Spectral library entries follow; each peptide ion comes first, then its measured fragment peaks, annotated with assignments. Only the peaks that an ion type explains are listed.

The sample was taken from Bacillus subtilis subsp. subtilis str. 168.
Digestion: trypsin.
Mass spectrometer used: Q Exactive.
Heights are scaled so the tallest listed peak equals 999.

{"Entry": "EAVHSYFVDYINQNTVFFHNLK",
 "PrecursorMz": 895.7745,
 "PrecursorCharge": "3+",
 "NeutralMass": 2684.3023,
 "peakList": [[110.072,426,"immonium H"],[120.081,190,"immonium F"],[129.102,104,"y1-H2O"],[130.087,63,"y1-NH3"],[136.076,999,"immonium Y"],[147.113,147,"y1"],[173.092,36,"a2"],[201.087,107,"b2"],[225.098,70,"internal-HS"],[228.134,81,"internal-IN"],[243.109,126,"internal-NQ"],[251.102,62,"internal-SY"],[374.240,177,"y3"],[419.205,42,"b4-H2O"],[432.202,54,"internal-FFH"],[437.215,73,"b4"],[511.299,220,"y4"],[524.247,72,"b5"],[658.368,144,"y5"],[669.301,132,"b6-H2O"],[687.305,42,"b6"],[805.437,300,"y6"],[816.371,68,"b7-H2O"],[834.371,130,"b7"],[904.501,125,"y7"],[933.439,152,"b8"],[1005.561,89,"y8"],[1030.461,56,"b9-H2O"],[1048.475,571,"b9"],[1102.562,76,"y9-NH3"],[1119.587,244,"y9"],[1211.549,236,"b10"],[1344.686,75,"y11-NH3"],[1361.694,52,"y11"]]}
Probability: 99%